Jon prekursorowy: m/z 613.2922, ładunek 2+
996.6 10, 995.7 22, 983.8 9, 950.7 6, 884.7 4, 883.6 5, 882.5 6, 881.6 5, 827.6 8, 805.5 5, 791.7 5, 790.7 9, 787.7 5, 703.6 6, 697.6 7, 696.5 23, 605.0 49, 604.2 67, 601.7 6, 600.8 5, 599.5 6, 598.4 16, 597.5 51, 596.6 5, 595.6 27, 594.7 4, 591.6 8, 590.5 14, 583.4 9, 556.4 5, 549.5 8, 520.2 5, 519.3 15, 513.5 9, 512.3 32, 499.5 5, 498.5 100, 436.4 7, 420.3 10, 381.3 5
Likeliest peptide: ETPAMVSFSEK
Chance of being right: 98%
PTMs: none; Monoisotopic mass: 1224.5696 Da; Precursor mass error: +0.2 ppm; Share of listed intensity explained: 60%; Bonds covered: 5 of 10; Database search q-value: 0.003; From protein: Uncharacterized protein (SELMODRAFT_124091, D8ST01); Order not shown by the fragments: E1-T2, P3-A4, S7-S9, E10-K11
Peak annotations: 381.3 b_4-H2O, 498.5 y_9^2, 512.3 b_5-H2O, 513.5 b_5-H2O+i, 597.5 y_5, 598.4 y_5+i, 604.2 parent-H2O^2, 696.5 y_6, 697.6 y_6+i, 827.6 y_7, 881.6 y_8-NH3, 950.7 b_9, 995.7 y_9, 996.6 y_9+i

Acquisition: The sample comes from Selaginella moellendorffii. The sample: run type: fraction series; material: green tissue; extract: native protein extract, size exclusion chromatography; fraction: SEC fraction 20. The proteins were cleaved with trypsin. Analysis was carried out on Orbitrap Fusion Lumos. Fragments were measured at unit resolution, so match them within 0.5 m/z.